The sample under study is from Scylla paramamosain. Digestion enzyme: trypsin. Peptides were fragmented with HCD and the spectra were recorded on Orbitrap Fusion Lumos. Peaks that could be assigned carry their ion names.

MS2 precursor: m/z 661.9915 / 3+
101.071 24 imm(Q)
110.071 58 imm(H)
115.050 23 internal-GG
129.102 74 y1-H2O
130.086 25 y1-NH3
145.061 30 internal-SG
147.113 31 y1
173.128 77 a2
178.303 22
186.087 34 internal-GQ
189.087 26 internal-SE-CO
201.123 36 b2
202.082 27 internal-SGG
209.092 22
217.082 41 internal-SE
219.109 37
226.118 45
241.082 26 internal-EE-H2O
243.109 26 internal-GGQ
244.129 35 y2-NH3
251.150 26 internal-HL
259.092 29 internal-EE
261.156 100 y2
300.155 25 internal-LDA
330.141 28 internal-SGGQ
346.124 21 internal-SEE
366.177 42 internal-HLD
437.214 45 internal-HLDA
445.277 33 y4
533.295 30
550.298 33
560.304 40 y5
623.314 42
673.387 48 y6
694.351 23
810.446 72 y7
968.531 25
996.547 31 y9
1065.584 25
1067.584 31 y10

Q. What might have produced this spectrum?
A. LSGGQSEEEASVHLDAINK - almost certain, 99%

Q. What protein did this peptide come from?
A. Fructose-bisphosphate aldolase (O3P69_001660, A0AAW0UZ95), residues 271 to 289.

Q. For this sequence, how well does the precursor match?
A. The calculated value is m/z 661.9921, and the resulting error is -0.9 ppm.

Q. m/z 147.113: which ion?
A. m/z 147.113 is assigned as y1, that is, the last residue (K), charge 1+.